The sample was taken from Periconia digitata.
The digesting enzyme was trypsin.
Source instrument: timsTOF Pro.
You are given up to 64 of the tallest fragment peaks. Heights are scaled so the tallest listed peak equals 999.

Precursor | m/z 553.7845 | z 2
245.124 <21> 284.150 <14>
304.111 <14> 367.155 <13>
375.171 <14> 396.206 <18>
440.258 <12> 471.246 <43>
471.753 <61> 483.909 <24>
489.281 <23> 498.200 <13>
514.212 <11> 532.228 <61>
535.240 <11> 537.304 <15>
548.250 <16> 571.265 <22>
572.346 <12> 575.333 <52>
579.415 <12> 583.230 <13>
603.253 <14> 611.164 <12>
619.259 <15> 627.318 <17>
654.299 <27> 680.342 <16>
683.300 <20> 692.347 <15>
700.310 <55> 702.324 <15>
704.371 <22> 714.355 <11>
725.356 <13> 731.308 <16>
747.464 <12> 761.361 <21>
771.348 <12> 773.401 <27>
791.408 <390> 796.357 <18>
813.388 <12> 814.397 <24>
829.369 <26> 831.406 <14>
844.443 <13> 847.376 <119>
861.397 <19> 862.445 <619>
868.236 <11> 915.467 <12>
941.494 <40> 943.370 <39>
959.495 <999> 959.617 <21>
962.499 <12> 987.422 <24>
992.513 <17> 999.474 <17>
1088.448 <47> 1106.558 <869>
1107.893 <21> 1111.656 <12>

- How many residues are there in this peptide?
  10 residues long.

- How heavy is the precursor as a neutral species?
  (m/z − 1.00728) × 2 = 1105.554 Da.

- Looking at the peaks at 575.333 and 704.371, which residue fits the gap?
  The observed gap, 129.038, agrees with the residue mass of glutamate (E), 129.043.

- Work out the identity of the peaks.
  575.33: y5
704.37: y6 +E
791.41: y7 +S
396.21: y7++
862.45: y8 +A
959.50: y9 +P
245.12: b2 +FP
532.23: b5 +ASE
619.26: b6 +S
847.38: b8 +VE
773.40: y7-H2O
844.44: y8-H2O
941.49: y9-H2O
471.25: y9-H2O++
829.37: b8-H2O
1106.56: precursor
304.11: internal SES
571.27: internal PASESV

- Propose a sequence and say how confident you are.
  #1 FPASESVEIK, 0.99

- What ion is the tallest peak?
  Peak at m/z 959.495, assigned y9: the last 9 residues (PASESVEIK), charge 1+.

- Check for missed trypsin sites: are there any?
  Zero.